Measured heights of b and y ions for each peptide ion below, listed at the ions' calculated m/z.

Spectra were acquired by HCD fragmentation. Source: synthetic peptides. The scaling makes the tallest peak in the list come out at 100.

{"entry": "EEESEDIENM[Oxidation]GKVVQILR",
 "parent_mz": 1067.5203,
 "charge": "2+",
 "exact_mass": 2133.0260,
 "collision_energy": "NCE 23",
 "MZ": [175.119,288.203,401.287,529.346,604.210,628.414,708.406,719.237,727.482,765.919,830.440,832.321,855.577,873.956,912.599,938.478,961.363,1002.999,1173.677,1222.442,1302.720,1407.558,1415.804,1506.626,1530.831,1605.695,1846.838],
 "h": [63,45,33,81,10,79,80,65,58,55,20,34,13,100,53,91,30,36,91,13,64,17,58,34,29,31,13],
 "ion": ["y1","y2","y3","y4","b5","y5","y12^2","b6","y6","y13^2","y14^2","b7","y7","y15^2","y8","y16^2","b8","y17^2","y10","b10","y11","b12","y12","b13","y13","b14","b16"]}

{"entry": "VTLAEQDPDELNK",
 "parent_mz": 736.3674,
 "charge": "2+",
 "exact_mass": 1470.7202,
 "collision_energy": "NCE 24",
 "MZ": [147.113,201.123,261.156,314.207,358.185,374.240,385.245,479.727,503.282,514.287,544.249,579.767,618.309,636.309,642.346,686.833,715.362,757.373,830.389,958.448,969.452,1087.490,1098.495,1158.527,1211.579,1271.611,1325.622,1372.659],
 "h": [12,35,26,23,1,16,36,4,11,21,8,10,3,62,14,20,100,25,67,60,2,85,6,97,7,38,4,4],
 "ion": ["y1","b2","y2","b3","y6^2","y3","b4","y8^2","y4","b5","y9^2","y10^2","y5","y11^2","b6","y12^2","y6","b7","y7","y8","b9","y9","b10","y10","b11","y11","b12","y12"]}

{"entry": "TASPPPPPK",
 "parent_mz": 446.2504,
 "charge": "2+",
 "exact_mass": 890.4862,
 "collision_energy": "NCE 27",
 "MZ": [147.113,173.092,244.166,260.124,268.166,316.692,341.218,357.177,360.208,438.271,454.230,535.324,551.282,632.377,719.409,790.446],
 "h": [2,78,5,30,15,78,17,1,50,56,2,100,2,89,88,5],
 "ion": ["y1","b2","y2","b3","y5^2","y6^2","y3","b4","y7^2","y4","b5","y5","b6","y6","y7","y8"]}

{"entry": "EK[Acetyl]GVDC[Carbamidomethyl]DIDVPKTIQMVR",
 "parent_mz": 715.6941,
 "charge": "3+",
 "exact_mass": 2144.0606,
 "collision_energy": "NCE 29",
 "MZ": [175.119,300.155,357.177,486.787,533.286,536.321,650.376,707.890,747.418,787.905,845.419,870.927,894.953,923.464,972.566,1071.634,1186.661],
 "h": [4,9,3,19,3,4,9,8,8,26,89,5,13,100,51,8,11],
 "ion": ["y1","b2","b3","y8^2","y4","y9^2","y11^2","y12^2","y6","y13^2","y14^2","b15^2","y15^2","y16^2","y8","y9","y10"]}

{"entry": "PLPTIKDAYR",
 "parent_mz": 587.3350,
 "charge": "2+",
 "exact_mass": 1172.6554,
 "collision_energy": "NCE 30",
 "MZ": [175.119,211.144,409.219,433.740,482.267,524.246,538.809,652.341,765.425,866.473,963.526],
 "h": [2,11,4,4,100,4,8,6,5,5,33],
 "ion": ["y1","b2","y3","y7^2","y8^2","y4","y9^2","y5","y6","y7","y8"]}

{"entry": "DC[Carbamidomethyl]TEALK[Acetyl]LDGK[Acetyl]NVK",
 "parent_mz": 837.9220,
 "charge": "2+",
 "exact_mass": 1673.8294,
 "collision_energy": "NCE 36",
 "MZ": [147.113,246.181,276.065,360.224,377.113,493.287,506.155,530.330,577.192,587.351,690.276,702.378,815.462,860.382,985.568,1098.652,1169.689,1298.731,1399.779],
 "h": [20,11,60,46,17,2,15,18,24,100,8,75,96,2,72,42,33,10,8],
 "ion": ["y1","y2","b2","y3","b3","y8^2","b4","y4","b5","y5","b6","y6","y7","b7","y8","y9","y10","y11","y12"]}

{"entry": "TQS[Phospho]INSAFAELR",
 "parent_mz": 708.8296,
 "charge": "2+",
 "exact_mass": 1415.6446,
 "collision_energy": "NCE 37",
 "MZ": [175.119,230.114,288.203,397.112,417.246,488.283,635.351,706.388,793.420,907.463,1020.547,1187.546],
 "h": [23,38,41,6,9,22,38,32,51,100,37,4],
 "ion": ["y1","b2","y2","b3","y3","y4","y5","y6","y7","y8","y9","y10"]}